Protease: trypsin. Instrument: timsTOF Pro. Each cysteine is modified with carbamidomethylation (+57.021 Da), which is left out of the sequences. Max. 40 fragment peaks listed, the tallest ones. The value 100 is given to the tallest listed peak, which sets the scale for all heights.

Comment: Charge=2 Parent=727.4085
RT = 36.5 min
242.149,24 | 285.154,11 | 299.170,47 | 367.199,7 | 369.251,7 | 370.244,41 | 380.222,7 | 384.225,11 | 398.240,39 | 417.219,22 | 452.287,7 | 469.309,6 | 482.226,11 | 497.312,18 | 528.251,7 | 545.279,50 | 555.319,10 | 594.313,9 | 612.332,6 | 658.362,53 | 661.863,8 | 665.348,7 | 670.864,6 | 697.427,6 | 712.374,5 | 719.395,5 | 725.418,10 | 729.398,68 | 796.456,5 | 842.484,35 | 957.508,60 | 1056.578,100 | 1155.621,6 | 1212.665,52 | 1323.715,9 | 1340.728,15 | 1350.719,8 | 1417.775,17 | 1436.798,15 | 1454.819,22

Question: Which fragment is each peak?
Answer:
m/z 417.219: y3
m/z 545.279: y4
m/z 658.362: y5
m/z 729.398: y6
m/z 842.484: y7
m/z 957.508: y8
m/z 1056.578: y9
m/z 1212.665: y11
m/z 1340.728: y12
m/z 670.864: y12++
m/z 242.149: b2
m/z 299.170: b3
m/z 398.240: b4
m/z 497.312: b5
m/z 612.332: b6
m/z 725.418: b7
m/z 796.456: b8
m/z 528.251: y4-NH3
m/z 712.374: y6-NH3
m/z 661.863: y12-H2O++
m/z 370.244: a4
m/z 469.309: a5
m/z 697.427: a7
m/z 285.154: internal QGV
m/z 384.225: internal QGVV

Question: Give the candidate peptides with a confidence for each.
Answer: LQGVVDLALQQNR
ID confidence: confident, 99%

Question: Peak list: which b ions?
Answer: b2, b3, b4, b5, b6, b7 and b8.

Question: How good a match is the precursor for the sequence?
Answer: m/z calculated: 727.4097. Resulting error: -1.7 ppm.

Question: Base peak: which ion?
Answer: m/z 1056.578 is labelled y9, which refers to the last 9 residues (VDLALQQNR), charge 1+.